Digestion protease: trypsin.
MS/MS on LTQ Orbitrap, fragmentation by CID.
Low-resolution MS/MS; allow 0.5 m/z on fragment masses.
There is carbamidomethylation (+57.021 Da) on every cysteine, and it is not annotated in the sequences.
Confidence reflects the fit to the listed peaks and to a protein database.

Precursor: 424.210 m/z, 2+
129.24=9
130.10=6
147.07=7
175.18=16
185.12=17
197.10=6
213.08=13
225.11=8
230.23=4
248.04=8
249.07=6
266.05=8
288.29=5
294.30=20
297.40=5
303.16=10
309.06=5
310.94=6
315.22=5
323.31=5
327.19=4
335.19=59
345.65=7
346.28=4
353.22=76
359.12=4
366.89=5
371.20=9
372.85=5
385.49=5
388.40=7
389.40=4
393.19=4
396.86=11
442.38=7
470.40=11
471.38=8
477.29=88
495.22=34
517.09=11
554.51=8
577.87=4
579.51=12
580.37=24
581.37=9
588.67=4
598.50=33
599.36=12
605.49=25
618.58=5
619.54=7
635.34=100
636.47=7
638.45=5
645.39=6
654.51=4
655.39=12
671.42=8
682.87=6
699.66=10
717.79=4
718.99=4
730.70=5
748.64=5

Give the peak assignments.
y1 (147.07) | y3 (335.19) | y4 (495.22) | b2 (266.05) | b3 (353.22) | y1-H2O (129.24) | y2-H2O (230.23)

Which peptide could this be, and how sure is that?
* KHSCSTK (confidence 0.85)
* ELQAACR (confidence 0.10)

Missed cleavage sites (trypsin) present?
The number of missed sites is 1: after K1.

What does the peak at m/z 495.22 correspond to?
The annotation at m/z 495.22 is y4, which stands for the last 4 residues (CSTK), charge 1+.

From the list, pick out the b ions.
b2 and b3.

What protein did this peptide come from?
Suppressor of cytokine signaling 5 (SOCS5, Q29RN6), residues 125 to 131.